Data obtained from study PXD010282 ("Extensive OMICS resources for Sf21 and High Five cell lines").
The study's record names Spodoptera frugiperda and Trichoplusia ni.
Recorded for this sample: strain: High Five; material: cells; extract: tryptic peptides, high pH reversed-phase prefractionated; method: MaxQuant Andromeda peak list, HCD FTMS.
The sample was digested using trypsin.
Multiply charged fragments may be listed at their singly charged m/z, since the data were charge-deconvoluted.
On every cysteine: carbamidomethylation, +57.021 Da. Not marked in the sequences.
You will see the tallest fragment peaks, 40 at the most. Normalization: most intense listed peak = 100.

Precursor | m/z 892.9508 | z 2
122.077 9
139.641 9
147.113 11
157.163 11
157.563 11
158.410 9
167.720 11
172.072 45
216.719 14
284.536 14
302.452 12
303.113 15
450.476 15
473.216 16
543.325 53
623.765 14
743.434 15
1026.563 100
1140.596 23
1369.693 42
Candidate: [Carbamyl]-QMLGATNPADSLPGTIR
Confidence: 0.90
PTMs: carbamylation on the N-terminus
Chemical formula: C74H125N23O26S
Calculated monoisotopic mass: 1783.8887 Da
Bonds covered: 8 of 16
Precursor neutral mass: 1783.887 Da
Peak identities: b1 at 172.072 | b2 at 303.113 | b4 at 473.216 | y5 at 543.325 | y7 at 743.434 | y10 at 1026.563 | y11 at 1140.596 | y14 at 1369.693